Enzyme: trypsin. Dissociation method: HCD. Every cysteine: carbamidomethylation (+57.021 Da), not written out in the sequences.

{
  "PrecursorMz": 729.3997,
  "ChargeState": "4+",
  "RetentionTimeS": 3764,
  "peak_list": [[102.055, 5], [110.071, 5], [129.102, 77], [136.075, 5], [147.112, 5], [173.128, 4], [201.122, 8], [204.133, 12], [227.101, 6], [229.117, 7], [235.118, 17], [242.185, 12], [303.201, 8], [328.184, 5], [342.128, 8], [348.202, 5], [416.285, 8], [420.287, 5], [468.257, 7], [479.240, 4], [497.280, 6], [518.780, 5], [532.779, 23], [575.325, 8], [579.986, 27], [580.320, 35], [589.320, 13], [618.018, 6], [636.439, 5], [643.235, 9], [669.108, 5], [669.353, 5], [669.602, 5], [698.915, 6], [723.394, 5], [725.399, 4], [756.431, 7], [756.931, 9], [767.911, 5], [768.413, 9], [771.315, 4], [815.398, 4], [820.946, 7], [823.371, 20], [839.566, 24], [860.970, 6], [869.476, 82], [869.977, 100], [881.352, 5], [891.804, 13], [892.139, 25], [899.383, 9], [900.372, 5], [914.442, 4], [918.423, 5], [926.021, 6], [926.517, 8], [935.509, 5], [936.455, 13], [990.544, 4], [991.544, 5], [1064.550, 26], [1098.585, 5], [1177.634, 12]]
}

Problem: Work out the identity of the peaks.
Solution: 147.112 (y1 +K), 204.133 (y2 +G), 303.201 (y3 +V), 416.285 (y4 +L), 839.566 (y8), 420.287 (y8++), 698.915 (y12++), 756.431 (y13++ +D), 820.946 (y14++ +E), 869.476 (y15++ +P), 579.986 (y15+++), 926.021 (y16++ +L), 990.544 (y17++ +E), 891.804 (y23+++), 669.108 (y23++++), 242.185 (b2 +IK), 935.509 (b8), 468.257 (b8++), 1064.550 (b9 +E), 532.779 (b9++), 1177.634 (b10 +L), 589.320 (b10++), 129.102 (y1-H2O), 860.970 (y15-NH3++), 580.320 (b10-H2O++), 227.101 (int. PE), 235.118 (int. PH), 342.128 (int. PED), 348.202 (int. PHL), 479.240 (int. PHLM), 636.439 (int. PVKVLV), 643.235 (int. PEDWD), 102.055 (E immonium), 110.071 (H immonium), 669.353 (y23++++ iso1), 669.602 (y23++++ iso2), 756.931 (y13++ iso1), 869.977 (y15++ iso1), 892.139 (y23+++ iso1), 926.517 (y16++ iso1)

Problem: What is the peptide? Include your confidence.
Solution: IKPHLMSQELPEDWDKQPVKVLVGK 99%